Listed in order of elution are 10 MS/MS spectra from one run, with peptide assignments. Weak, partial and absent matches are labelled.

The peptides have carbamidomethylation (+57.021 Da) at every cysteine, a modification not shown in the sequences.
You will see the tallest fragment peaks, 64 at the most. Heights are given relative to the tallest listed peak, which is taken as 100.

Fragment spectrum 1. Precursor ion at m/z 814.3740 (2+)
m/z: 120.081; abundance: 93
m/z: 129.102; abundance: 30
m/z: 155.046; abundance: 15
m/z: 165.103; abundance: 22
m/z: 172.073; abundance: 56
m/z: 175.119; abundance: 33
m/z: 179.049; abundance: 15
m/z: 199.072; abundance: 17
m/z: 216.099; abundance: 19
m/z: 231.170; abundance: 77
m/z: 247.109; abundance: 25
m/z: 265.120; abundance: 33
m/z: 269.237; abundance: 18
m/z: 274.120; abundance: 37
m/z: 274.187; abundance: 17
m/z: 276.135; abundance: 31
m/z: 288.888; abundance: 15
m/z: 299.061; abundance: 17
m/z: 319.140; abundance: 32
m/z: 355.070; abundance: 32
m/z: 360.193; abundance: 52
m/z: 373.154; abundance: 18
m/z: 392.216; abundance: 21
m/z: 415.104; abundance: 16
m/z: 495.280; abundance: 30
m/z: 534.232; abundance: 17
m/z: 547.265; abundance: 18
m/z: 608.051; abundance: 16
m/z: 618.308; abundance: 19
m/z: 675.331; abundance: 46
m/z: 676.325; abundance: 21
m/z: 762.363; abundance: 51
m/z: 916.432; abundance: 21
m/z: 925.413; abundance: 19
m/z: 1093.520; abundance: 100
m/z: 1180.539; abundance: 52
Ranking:
  GNFQSPAYSGPETGSK at M+1 [very high, 99%]
Elemental formula: C70H103N19O26 | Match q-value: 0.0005 | Protein: AAA+ ATPase domain-containing protein (AXG93_312s1050, A0A176W931) | Location: 262-277 | Taxon: Marchantia polymorpha
Fragment matches: y4 at 392.216; y6 +PE at 618.308; y7 +G at 675.331; y8 +S at 762.363; y9 +Y at 925.413; y11 +PA at 1093.520; y11²⁺ at 547.265; y12 +S at 1180.539; b2 +GN at 172.073; b3 +F at 319.140; b5 +QS at 534.232; y1-H2O at 129.102; b2-NH3 at 155.046; int. QS at 216.099; int. FQ at 276.135; imm F at 120.081

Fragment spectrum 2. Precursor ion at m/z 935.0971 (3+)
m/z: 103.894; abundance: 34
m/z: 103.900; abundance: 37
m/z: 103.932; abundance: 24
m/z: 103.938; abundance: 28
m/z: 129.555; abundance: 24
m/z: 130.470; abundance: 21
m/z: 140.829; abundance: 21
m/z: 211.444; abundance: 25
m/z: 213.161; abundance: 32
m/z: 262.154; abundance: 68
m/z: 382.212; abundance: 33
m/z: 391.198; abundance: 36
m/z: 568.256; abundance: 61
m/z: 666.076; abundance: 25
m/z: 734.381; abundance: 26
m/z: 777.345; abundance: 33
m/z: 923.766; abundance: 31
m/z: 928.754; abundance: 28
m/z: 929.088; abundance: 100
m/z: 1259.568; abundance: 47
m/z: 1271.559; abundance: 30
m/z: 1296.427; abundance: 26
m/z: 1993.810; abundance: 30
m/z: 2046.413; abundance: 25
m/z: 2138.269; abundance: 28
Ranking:
  ERPFEKEEIAHWDSRDAEADESR at M+1 [low, 60%]
Fragment matches: y2 +SR at 262.154; y3 +E at 391.198; y7 at 777.345; y10²⁺ +SRD at 568.256; parent-H2O³⁺ at 928.754; parent-NH3³⁺ at 929.088

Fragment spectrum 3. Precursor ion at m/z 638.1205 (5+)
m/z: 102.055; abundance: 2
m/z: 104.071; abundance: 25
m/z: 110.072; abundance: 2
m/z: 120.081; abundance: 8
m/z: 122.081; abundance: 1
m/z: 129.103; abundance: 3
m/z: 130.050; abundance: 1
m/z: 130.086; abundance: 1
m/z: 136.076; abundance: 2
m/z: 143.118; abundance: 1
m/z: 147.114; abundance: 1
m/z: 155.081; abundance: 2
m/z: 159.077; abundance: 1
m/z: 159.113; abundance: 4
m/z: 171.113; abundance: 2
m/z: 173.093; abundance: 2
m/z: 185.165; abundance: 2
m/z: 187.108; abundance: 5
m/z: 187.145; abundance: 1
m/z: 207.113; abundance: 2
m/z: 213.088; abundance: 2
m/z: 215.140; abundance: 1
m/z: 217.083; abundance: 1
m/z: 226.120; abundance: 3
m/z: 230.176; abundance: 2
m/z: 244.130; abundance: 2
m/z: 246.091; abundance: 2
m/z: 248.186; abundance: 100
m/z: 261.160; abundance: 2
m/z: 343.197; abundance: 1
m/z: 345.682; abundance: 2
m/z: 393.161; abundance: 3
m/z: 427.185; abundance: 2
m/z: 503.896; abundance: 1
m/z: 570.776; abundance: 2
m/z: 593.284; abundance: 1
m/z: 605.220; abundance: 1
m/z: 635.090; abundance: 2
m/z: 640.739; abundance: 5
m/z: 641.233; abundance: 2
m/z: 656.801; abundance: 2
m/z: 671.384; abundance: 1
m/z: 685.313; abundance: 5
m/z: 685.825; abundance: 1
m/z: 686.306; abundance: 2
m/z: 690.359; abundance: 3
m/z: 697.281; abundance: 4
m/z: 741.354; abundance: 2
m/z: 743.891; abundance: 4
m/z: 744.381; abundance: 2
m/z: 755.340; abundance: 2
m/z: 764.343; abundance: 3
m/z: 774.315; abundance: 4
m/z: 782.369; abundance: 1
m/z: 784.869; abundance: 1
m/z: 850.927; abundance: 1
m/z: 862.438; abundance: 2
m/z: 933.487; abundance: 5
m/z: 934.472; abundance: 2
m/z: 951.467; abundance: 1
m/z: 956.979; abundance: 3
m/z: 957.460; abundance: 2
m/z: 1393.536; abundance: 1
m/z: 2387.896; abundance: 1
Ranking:
  VSFSSPRPSGAAGAPDVDPDEKQAKPPSFSR at M+2 [low, 60%]
Fragment matches: y6 at 690.359; y6²⁺ at 345.682; y13²⁺ at 743.891; y15²⁺ +VD at 850.927; y17²⁺ +PD at 956.979; b2 +VS at 187.108; b7-NH3 at 744.381; a2 at 159.113; imm E at 102.055; imm F at 120.081

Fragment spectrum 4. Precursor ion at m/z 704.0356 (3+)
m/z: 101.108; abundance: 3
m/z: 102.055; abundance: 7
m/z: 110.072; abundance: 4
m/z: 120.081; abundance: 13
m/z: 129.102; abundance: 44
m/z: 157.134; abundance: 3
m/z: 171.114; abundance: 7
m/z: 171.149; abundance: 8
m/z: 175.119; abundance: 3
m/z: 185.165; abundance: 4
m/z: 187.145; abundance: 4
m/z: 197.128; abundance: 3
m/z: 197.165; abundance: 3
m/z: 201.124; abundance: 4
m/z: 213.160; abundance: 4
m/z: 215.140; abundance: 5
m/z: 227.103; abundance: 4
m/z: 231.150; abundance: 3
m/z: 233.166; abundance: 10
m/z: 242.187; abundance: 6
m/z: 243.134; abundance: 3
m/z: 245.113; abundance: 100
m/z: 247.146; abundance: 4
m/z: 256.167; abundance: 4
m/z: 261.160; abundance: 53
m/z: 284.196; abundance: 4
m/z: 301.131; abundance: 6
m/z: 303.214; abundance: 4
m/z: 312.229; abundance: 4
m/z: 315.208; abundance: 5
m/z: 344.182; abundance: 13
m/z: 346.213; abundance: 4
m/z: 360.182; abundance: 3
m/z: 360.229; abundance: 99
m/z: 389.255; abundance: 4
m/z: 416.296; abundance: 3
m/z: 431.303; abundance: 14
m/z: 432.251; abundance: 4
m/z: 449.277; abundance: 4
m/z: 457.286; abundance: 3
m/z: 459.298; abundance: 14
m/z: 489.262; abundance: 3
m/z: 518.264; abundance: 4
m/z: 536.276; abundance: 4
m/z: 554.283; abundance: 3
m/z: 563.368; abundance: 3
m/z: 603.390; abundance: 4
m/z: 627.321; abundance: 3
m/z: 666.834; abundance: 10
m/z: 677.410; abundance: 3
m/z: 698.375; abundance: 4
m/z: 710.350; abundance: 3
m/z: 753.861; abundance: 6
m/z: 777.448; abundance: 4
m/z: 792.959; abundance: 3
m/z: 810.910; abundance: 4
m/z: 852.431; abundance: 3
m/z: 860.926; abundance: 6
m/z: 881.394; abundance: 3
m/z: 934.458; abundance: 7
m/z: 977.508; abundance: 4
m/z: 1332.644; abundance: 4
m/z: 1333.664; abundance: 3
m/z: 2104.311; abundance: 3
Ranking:
  KLFTISSPEEDNANFLRK at M+1 [very high, 99%]
Elemental formula: C94H149N25O30 | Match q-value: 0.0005
Fragment matches: y2 +RK at 303.214; y3 +L at 416.296; y4 +F at 563.368; y5 +N at 677.410; y8 +DNA at 977.508; y8²⁺ at 489.262; y11 +PEE at 1332.644; y11²⁺ at 666.834; y12²⁺ +S at 710.350; y13²⁺ +S at 753.861; y15²⁺ +TI at 860.926; y16²⁺ +F at 934.458; b2 +KL at 242.187; b3 +F at 389.255; b5 +TI at 603.390; b7 +SS at 777.448; y1-H2O at 129.102; y15-NH3²⁺ at 852.431; a1 at 101.108; imm E at 102.055; imm F at 120.081

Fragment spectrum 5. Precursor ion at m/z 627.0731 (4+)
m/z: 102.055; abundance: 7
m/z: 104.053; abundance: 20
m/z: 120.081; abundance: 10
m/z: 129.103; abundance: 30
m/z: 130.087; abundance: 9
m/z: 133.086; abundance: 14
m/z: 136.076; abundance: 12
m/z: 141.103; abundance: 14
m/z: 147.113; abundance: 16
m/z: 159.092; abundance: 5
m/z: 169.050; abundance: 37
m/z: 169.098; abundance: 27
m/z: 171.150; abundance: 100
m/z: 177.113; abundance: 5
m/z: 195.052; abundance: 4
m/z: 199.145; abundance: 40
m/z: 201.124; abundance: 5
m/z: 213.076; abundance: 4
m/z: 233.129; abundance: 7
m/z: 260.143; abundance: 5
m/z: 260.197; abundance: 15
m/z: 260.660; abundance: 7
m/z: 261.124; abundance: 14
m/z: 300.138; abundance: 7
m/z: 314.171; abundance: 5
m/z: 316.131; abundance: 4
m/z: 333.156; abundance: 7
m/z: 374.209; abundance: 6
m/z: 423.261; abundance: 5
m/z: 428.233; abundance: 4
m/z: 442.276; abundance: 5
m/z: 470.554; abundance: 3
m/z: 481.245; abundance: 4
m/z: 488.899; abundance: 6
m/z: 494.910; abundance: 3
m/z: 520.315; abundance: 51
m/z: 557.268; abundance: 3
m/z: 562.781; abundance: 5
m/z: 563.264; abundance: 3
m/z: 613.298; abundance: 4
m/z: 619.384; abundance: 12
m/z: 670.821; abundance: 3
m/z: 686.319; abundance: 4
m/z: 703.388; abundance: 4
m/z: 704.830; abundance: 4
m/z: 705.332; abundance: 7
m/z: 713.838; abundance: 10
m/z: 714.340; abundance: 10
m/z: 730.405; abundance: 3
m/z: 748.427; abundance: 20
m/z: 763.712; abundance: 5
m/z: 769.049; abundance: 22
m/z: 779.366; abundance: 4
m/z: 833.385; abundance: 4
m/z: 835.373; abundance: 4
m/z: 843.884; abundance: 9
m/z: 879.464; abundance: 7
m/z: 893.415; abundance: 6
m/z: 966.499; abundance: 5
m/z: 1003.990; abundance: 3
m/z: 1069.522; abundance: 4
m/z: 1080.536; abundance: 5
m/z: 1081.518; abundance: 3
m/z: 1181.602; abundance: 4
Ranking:
  VVPAMKEEFKYTNSMEVPYLK at M+2 [very high, 98%]
Elemental formula: C115H179N25O33S2 | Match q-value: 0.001 | Protein: Large ribosomal subunit protein uL5c (AXG93_3256s1100, A0A176VLP2) | Location: 96-116 | Taxon: Marchantia polymorpha
Fragment matches: y1 +K at 147.113; y2 +L at 260.197; y3 +Y at 423.261; y4 +P at 520.315; y4²⁺ at 260.660; y5 +V at 619.384; y6 +E at 748.427; y7 +M at 879.464; y8 +S at 966.499; y9 +N at 1080.536; y19³⁺ at 769.049; b2 +VV at 199.145; y1-H2O at 129.103; y1-NH3 at 130.087; a2 at 171.150; int. PA-CO at 141.103; int. PA at 169.098; int. PY-CO at 233.129; int. MK at 260.143; int. PY at 261.124; int. PAM at 300.138; int. PYL at 374.209; int. PAMK at 428.233; int. PAMKEE at 686.319; imm E at 102.055; imm M at 104.053; imm F at 120.081; imm Y at 136.076

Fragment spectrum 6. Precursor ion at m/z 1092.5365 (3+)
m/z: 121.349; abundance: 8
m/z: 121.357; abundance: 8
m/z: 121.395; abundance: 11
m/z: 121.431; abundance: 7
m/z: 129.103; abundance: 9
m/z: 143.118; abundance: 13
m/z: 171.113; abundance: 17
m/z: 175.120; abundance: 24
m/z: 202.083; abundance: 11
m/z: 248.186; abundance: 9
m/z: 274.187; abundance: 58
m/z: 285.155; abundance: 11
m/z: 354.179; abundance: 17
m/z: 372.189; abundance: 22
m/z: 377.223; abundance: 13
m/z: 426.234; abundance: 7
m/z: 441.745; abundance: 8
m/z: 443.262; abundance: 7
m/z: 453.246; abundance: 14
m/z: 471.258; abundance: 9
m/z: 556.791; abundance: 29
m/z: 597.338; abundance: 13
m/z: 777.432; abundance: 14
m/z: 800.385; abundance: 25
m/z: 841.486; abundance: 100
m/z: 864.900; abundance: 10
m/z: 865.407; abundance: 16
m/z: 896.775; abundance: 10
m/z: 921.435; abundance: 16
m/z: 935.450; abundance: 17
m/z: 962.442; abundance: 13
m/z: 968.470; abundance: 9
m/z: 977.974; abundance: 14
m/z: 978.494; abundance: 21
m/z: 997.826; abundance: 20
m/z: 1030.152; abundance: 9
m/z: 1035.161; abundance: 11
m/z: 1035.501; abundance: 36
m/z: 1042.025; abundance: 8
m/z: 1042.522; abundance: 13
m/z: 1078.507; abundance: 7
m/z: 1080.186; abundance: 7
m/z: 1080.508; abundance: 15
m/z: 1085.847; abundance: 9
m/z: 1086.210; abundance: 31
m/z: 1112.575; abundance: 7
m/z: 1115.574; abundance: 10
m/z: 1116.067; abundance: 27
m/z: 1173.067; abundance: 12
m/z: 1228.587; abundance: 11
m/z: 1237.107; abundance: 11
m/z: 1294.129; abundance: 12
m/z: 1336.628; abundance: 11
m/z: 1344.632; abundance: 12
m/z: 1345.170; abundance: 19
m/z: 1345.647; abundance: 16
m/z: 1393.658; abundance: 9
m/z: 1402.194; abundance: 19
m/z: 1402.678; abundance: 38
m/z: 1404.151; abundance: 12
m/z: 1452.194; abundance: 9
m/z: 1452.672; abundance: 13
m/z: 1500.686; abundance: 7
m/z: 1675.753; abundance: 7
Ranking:
  GLNSVDTNQDFKLLEGSVEDTEERPPEVR at M+2 [moderate, 80%]
  GLNSVDTN[+0.9840]QDFKLLEGSVEDTEERPPEVR at M+1 [very low, 15%]
Either deamidation, or the instrument picked a heavier isotope.
Fragment matches for the leading candidate: y1 +R at 175.120; y2 +V at 274.187; y5 +PPE at 597.338; y6²⁺ +R at 377.223; y7²⁺ +E at 441.745; y9 +TE at 1112.575; y9²⁺ at 556.791; y14²⁺ at 800.385; y15²⁺ +E at 864.900; y16²⁺ +L at 921.435; y17²⁺ +L at 977.974; y18²⁺ +K at 1042.025; y19²⁺ +F at 1115.574; y20²⁺ +D at 1173.067; y21²⁺ +Q at 1237.107; y22²⁺ +N at 1294.129; y24²⁺ +DT at 1402.194; y27³⁺ +NSV at 1035.161; b2 +GL at 171.113; b3 +N at 285.155; b4 +S at 372.189; b5 +V at 471.258; b27²⁺ at 1500.686; y21-NH3²⁺ at 1228.587; y24-NH3²⁺ at 1393.658; b4-H2O at 354.179; b5-H2O at 453.246; a2 at 143.118; a5 at 443.262; parent-H2O³⁺ at 1085.847; parent-NH3³⁺ at 1086.210; int. NS at 202.083; y15²⁺ isotope at 865.407; y27³⁺ isotope at 1035.501; y18²⁺ isotope at 1042.522; y19²⁺ isotope at 1116.067

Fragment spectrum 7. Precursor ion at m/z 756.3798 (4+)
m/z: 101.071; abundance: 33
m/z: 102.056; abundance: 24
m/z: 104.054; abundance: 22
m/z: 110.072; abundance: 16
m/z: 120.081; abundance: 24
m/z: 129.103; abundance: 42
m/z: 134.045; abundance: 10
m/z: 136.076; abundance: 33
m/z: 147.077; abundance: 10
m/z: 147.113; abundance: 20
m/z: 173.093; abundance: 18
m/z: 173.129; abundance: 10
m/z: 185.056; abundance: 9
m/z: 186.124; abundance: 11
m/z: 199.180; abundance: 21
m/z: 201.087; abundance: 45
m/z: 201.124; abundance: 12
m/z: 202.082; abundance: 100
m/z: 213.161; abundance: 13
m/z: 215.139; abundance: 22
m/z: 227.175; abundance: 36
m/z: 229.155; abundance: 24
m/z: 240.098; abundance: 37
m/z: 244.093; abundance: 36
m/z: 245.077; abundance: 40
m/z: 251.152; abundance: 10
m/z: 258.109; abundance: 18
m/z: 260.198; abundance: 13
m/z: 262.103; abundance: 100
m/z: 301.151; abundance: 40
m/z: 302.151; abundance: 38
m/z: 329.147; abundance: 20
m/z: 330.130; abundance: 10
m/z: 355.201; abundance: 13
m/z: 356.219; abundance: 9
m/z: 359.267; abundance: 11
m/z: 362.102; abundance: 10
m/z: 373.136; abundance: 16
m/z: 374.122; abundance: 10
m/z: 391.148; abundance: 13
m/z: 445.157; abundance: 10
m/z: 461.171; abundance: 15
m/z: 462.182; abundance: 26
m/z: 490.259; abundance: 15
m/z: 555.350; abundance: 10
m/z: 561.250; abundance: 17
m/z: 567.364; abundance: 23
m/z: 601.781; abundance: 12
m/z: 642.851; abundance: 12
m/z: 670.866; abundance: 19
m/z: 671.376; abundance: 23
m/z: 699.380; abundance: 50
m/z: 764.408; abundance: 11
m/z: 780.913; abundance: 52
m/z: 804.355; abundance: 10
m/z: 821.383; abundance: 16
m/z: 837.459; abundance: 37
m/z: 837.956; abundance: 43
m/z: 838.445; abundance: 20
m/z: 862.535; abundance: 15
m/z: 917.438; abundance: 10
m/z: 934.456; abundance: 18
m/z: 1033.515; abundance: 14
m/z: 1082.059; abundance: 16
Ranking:
  SNVVDDMVSSN[+0.9840]SILYGPGEHPDHVIVIK [low, 55%]
  SNVVDDMVSSNSILYGPGEHPDHVIVIK at M+1 [very low, 35%]
Either deamidation, or the instrument picked a heavier isotope.
Fragment matches for the leading candidate: y1 +K at 147.113; y2 +I at 260.198; y3 +V at 359.267; y12²⁺ at 670.866; y13²⁺ +G at 699.380; y14²⁺ +Y at 780.913; y15²⁺ +L at 837.459; y20²⁺ at 1082.059; b2 +SN at 202.082; b3 +V at 301.151; y1-H2O at 129.103; b2-NH3 at 185.056; int. VDD at 330.130; int. DDM at 362.102; int. VDDM at 461.171; imm E at 102.056; imm M at 104.054; imm H at 110.072; imm Y at 136.076; y15²⁺ isotope at 837.956

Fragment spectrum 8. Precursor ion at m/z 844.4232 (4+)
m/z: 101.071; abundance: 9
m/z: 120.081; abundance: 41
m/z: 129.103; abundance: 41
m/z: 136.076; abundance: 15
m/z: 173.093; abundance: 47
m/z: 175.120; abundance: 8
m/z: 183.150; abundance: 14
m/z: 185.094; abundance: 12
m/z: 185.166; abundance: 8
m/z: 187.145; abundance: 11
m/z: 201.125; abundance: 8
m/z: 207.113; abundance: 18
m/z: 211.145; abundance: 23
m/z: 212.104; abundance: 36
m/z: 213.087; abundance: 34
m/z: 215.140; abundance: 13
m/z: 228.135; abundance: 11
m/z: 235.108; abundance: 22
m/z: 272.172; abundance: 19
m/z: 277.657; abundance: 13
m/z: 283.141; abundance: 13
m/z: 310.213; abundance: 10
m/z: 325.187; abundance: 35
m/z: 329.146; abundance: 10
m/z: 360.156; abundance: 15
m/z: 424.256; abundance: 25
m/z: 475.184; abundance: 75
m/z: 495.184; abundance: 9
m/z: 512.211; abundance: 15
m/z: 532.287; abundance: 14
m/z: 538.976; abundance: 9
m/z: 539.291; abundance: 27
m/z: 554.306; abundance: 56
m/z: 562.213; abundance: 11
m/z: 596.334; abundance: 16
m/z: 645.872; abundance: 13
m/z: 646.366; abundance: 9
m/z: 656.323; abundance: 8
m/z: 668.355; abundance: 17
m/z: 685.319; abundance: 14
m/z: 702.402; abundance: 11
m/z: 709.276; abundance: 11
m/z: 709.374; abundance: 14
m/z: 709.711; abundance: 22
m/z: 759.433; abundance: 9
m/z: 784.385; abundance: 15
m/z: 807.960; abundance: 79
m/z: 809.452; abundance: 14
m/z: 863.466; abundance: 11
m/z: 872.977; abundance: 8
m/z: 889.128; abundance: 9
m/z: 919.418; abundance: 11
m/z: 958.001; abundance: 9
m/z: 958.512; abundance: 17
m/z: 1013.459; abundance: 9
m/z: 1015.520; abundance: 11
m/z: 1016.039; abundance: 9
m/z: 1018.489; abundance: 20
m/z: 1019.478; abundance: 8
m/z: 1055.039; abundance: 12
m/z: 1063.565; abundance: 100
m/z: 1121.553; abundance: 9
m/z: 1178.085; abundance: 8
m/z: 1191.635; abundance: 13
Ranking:
  FSPDFDPLVNDPNGNEPNIVKPANLNPANPR at M+2 [moderate, 75%]
  FSPDFDPLVNDPN[+0.9840]GNEPNIVKPANLNPANPR at M+1 [very low, 15%]
  FSPDFDPLVNDPNGN[+0.9840]EPNIVKPANLNPANPR at M+1 [very low, 5%]
Either deamidation, or the instrument picked a heavier isotope.
Protein: Uncharacterized protein (AXG93_4492s1540, A0A176W6C3) | Location: 187-217 | Taxon: Marchantia polymorpha
Fragment matches for the leading candidate: y1 +R at 175.120; y2 +P at 272.172; y5 +PAN at 554.306; y5²⁺ at 277.657; y6 +N at 668.355; y10 at 1063.565; y10²⁺ at 532.287; y11²⁺ +K at 596.334; y12²⁺ +V at 645.872; y13²⁺ +I at 702.402; y14²⁺ +N at 759.433; y15²⁺ +P at 807.960; y15³⁺ at 538.976; y18²⁺ +GNE at 958.001; y20³⁺ +PN at 709.374; y22²⁺ +ND at 1178.085; b2 +FS at 235.108; b6 at 709.276; b8 +PL at 919.418; b9 +V at 1018.489; y16-H2O²⁺ at 863.466; y20-NH3²⁺ at 1055.039; a2 at 207.113; int. PL-CO at 183.150; int. SP at 185.094; int. PL at 211.145; int. PN at 212.104; int. PD at 213.087; int. NI at 228.135; int. PAN at 283.141; int. PLV at 310.213; int. PNI at 325.187; int. VND at 329.146; int. PDF at 360.156; int. PLVN at 424.256; int. PDFD at 475.184; int. PNGNE at 512.211; int. PDFDPL at 685.319; imm F at 120.081; y20³⁺ isotope at 709.711

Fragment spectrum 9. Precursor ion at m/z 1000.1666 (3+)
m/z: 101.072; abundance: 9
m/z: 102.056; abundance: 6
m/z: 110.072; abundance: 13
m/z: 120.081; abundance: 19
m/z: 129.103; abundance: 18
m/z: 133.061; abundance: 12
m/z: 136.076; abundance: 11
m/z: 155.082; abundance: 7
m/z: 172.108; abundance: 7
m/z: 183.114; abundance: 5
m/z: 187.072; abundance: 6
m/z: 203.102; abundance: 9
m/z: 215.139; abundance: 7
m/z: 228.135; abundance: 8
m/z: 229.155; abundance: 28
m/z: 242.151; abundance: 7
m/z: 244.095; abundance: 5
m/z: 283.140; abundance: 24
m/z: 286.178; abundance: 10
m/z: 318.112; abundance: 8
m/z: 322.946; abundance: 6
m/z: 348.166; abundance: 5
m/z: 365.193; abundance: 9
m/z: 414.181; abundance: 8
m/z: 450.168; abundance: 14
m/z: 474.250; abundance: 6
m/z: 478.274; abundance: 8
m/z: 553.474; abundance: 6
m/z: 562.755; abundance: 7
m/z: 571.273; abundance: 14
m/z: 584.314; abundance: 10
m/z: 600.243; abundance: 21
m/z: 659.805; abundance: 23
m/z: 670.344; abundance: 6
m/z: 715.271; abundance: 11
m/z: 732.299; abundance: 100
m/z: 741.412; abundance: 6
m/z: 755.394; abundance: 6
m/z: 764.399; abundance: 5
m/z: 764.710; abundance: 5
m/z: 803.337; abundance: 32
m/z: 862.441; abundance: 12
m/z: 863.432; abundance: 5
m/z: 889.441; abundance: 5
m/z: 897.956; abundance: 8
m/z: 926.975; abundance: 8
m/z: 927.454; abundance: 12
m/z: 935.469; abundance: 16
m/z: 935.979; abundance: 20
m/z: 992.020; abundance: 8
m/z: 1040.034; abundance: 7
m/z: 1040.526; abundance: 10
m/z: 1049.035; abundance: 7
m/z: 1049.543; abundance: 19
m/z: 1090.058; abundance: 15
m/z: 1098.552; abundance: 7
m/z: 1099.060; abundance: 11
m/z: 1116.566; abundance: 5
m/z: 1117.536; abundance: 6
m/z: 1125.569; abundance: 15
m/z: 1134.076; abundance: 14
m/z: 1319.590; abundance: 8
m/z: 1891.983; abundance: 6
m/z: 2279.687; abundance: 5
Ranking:
  QVHIIQAELHDELQSAGLNVAPGQMGEN [high, 90%]
Elemental formula: C127H204N38O44S | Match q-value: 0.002 | Protein: MOSC domain-containing protein (Mp_4g08920, A0AAF6B7X2) | Location: 59-86 | Taxon: Marchantia polymorpha
Fragment matches: y1 +N at 133.061; y4 +MGE at 450.168; y7 +PGQ at 732.299; y8 +A at 803.337; b2 +QV at 228.135; b3 +H at 365.193; b4 +I at 478.274; b17²⁺ at 935.469; b18²⁺ +L at 992.020; b19²⁺ +N at 1049.035; b21²⁺ +VA at 1134.076; y2-H2O at 244.095; y7-NH3 at 715.271; b3-NH3 at 348.166; b13-NH3²⁺ at 755.394; b15-H2O²⁺ at 862.441; b16-H2O²⁺ at 897.956; b17-NH3²⁺ at 926.975; b19-H2O²⁺ at 1040.034; b19-NH3²⁺ at 1040.526; b20-NH3²⁺ at 1090.058; b21-NH3²⁺ at 1125.569; a1 at 101.072; int. PG at 155.082; int. GE at 187.072; int. IQ at 242.151; int. PGQ at 283.140; int. MGE at 318.112; int. PGQM at 414.181; int. PGQMGE at 600.243; imm E at 102.056; imm H at 110.072

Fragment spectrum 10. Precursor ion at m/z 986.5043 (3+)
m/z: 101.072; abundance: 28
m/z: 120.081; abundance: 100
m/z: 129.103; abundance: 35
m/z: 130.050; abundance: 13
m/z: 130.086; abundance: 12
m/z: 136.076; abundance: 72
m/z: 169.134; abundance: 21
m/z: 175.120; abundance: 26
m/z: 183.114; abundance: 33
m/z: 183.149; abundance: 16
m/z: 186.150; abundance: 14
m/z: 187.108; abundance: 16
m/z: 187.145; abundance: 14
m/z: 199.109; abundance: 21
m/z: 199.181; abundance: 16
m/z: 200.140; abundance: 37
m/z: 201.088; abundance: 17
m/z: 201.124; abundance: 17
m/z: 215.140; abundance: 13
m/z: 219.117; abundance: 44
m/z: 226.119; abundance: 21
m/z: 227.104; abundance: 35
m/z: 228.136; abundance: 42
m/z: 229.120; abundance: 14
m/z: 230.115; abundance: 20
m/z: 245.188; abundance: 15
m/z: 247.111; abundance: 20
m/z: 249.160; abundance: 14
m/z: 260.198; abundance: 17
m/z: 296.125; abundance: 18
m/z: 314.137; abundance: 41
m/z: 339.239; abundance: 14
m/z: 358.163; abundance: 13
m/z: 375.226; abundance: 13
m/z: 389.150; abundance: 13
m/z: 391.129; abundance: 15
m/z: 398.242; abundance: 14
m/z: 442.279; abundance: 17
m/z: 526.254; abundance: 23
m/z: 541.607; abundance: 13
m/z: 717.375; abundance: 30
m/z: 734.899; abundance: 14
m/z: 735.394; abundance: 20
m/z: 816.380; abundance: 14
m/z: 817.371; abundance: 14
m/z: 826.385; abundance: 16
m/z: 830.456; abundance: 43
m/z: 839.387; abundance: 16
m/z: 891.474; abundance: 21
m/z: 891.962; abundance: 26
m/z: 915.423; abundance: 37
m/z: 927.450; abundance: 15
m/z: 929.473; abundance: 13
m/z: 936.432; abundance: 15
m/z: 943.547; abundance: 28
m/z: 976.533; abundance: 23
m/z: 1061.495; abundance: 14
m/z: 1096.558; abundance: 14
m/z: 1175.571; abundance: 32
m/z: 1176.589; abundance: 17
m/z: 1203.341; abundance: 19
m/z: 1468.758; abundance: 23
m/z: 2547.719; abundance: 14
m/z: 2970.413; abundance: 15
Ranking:
  M[+15.9949]VPGAGDATVFLPESPADELIIDVQDLK at M+1 [high, 90%]
Elemental formula: C131H210N30O45S | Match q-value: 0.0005
Fragment matches: y2 +LK at 260.198; y3 +D at 375.226; y6 +DVQ at 717.375; y7 +I at 830.456; y8 +I at 943.547; y13²⁺ at 734.899; y16²⁺ +PES at 891.474; b2 +M[+15.9949]V at 247.111; b10 at 915.423; b12 +FL at 1175.571; y1-H2O at 129.103; y1-NH3 at 130.086; b2-CH4SO at 183.114; a2 at 219.117; int. PGA at 226.119; int. PES-H2O at 296.125; int. PES at 314.137; int. DEL at 358.163; int. PADEL at 526.254; imm Q at 101.072; imm F at 120.081; y13²⁺ isotope at 735.394

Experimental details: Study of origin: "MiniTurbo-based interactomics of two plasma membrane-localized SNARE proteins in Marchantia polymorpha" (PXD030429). Derived from Marchantia polymorpha. Protein cleavage by trypsin. Acquired on Q Exactive with HCD.